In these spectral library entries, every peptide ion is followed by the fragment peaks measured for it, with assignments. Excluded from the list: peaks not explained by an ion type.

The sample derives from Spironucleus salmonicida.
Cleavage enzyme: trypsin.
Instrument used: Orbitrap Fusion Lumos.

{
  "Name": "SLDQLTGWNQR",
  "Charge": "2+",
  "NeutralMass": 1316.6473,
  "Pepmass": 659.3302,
  "ms2": [[761.365, 100, "y6"], [874.449, 48, "y7"], [173.128, 40, "a2"], [1117.533, 25, "y9"], [244.092, 20, "int. DQ"], [201.122, 19, "b2"], [417.219, 15, "y3"], [1002.507, 14, "y8"], [444.206, 12, "b4"], [603.298, 11, "y4"], [985.485, 8, "y8-NH3"], [316.149, 8, "b3"], [357.175, 7, "int. LDQ"], [400.192, 5, "y3-NH3"], [303.177, 3, "y2"], [492.753, 3, "y8-H2O²⁺"], [175.118, 3, "y1"]]
}
Est. probability: 0.99

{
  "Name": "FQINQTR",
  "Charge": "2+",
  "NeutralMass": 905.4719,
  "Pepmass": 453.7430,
  "ms2": [[631.352, 100, "y5"], [120.081, 56, "imm(F)"], [518.268, 35, "y4"], [742.384, 26, "y6-NH3"], [276.134, 24, "b2"], [759.410, 14, "y6"], [259.107, 11, "b2-NH3"], [371.204, 11, "b3-H2O"], [501.241, 6, "y4-NH3"], [175.119, 6, "y1"], [404.225, 6, "y3"], [276.166, 5, "y2"], [614.323, 4, "y5-NH3"], [259.139, 2, "y2-NH3"], [243.109, 2, "int. NQ"], [248.139, 2, "a2"], [613.340, 1, "y5-H2O"], [356.192, 1, "int. QIN"], [387.198, 1, "y3-NH3"]]
}
Est. probability: 0.99

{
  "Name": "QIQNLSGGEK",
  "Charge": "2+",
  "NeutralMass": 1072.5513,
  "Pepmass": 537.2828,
  "ms2": [[528.277, 100, "p-H2O²⁺"], [477.230, 85, "y5"], [704.357, 78, "y7"], [815.390, 75, "y8-NH3"], [832.415, 70, "y8"], [214.155, 47, "a2"], [590.314, 38, "y6"], [390.199, 28, "y4"], [353.181, 22, "b3-NH3"], [407.706, 21, "y8-H2O²⁺"], [687.330, 15, "y7-NH3"], [224.139, 15, "b2-H2O"], [129.102, 15, "y1-H2O"], [225.123, 14, "b2-NH3"], [467.224, 13, "b4-NH3"], [814.404, 12, "y8-H2O"], [333.176, 11, "y3"], [243.108, 10, "int. QN"], [909.441, 10, "b9-H2O"], [147.113, 6, "y1"]]
}
Est. probability: 0.99

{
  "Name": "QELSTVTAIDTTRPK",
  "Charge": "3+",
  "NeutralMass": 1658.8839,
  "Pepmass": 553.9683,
  "ms2": [[717.386, 100, "y6"], [602.359, 62, "y5"], [830.467, 41, "y7"], [1002.554, 17, "y9"], [901.505, 15, "y8"], [741.379, 14, "b7-H2O"], [371.190, 12, "b3"], [501.312, 11, "y4"], [129.102, 9, "y1-H2O"], [147.112, 8, "y1"]]
}
Est. probability: 0.99

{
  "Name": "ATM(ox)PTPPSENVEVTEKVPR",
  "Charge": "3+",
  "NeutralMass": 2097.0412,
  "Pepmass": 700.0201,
  "ms2": [[790.914, 100, "y14²⁺"], [890.464, 15, "y16²⁺ M+1"], [889.965, 11, "y16²⁺"], [742.888, 10, "y13²⁺ M+1"], [302.116, 9, "b3-H2O"], [957.532, 8, "y8"], [729.423, 7, "y6"], [742.390, 7, "y13²⁺"], [841.439, 6, "y15²⁺"], [320.126, 5, "b3"], [1483.774, 5, "y13"], [499.333, 5, "y4"], [272.171, 5, "y2"], [828.486, 4, "y7"], [650.347, 3, "y11²⁺"], [678.685, 3, "p-CH4SO³⁺"], [642.656, 3, "y17³⁺"], [1056.603, 3, "y9"], [624.296, 3, "int. PPSENV"], [371.239, 3, "y3"], [1170.641, 2, "y10"]]
}
Est. probability: 0.99